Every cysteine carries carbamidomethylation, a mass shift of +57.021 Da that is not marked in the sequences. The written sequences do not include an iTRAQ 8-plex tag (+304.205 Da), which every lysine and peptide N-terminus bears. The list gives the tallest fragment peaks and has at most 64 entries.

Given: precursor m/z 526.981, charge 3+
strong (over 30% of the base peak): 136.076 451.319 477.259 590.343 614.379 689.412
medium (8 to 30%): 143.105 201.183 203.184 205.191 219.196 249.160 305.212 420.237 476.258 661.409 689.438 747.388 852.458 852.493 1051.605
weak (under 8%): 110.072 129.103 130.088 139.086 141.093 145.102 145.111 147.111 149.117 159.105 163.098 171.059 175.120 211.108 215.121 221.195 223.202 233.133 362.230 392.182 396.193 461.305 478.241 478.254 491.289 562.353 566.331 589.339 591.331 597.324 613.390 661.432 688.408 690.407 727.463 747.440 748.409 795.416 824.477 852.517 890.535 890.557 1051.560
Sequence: GDIVYIYK
Confidence in the match: confident
Modifications: only the fixed ones | Monoisotopic mass: 1577.9279 Da | Explained intensity: 57% | Backbone bonds with an ion: 7 of 7 | Measured neutral mass: 1577.921 Da | Order not fixed by the main ion series: none
Ion assignments:
477.259	b2
136.076	immonium Y
689.412	b4
590.343	b3
614.379	y2
451.319	y1
305.212	whole tag
362.230	b1
727.463	y3
562.353	a3

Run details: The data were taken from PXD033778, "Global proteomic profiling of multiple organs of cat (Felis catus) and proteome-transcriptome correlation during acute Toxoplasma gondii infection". Sample species: Felis catus. The sample: time: 7 days post-infection. For digestion, trypsin was used. Tandem mass spectra were obtained on TripleTOF 5600.